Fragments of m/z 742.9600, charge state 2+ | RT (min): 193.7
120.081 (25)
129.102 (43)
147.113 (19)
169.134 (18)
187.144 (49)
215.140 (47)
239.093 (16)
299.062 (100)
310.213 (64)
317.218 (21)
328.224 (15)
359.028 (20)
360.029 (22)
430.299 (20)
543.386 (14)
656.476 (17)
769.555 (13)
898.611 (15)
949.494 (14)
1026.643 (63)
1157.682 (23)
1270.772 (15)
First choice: LTLMEQILLLGLK (confidence 0.99)
Monoisotopic mass: 1483.9048 Da
Mass error: +0.5 ppm
Intensity explained: 65%
Bonds covered: 9 of 12
Residues the ladder does not order: L1-T2, E5-Q6, G11-L12
Labelled peaks:
120.081 (25) <unassigned>
129.102 (43) <y1-H2O>
147.113 (19) <y1>
169.134 (18) <unassigned>
187.144 (49) <a2>
215.140 (47) <b2>
239.093 (16) <unassigned>
299.062 (100) <unassigned>
310.213 (64) <b3-H2O>
317.218 (21) <y3>
328.224 (15) <b3>
359.028 (20) <unassigned>
360.029 (22) <unassigned>
430.299 (20) <y4>
543.386 (14) <y5>
656.476 (17) <y6>
769.555 (13) <y7>
898.611 (15) <unassigned>
949.494 (14) <unassigned>
1026.643 (63) <y9>
1157.682 (23) <y10>
1270.772 (15) <y11>

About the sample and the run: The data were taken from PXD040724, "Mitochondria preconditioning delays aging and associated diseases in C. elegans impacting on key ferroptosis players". Material from Caenorhabditis elegans was analysed. The study asks whether mild iron depletion, through frataxin silencing or the iron chelator bipyridine, protects C. elegans against hypoxia-, age- and proteotoxicity-induced neuromuscular decline, possibly by counteracting ferroptosis. Proteomics of worm lysates was used to examine the mechanism. About 4000 worms per sample lysed with a TissueLyser II, in-solution tryptic digestion, micro-SPE clean-up, LC-MS/MS on a Q Exactive. Conditions of this sample: material: whole worms; extract: tryptic digest of worm lysate. The digestion used trypsin. Source instrument: Q Exactive.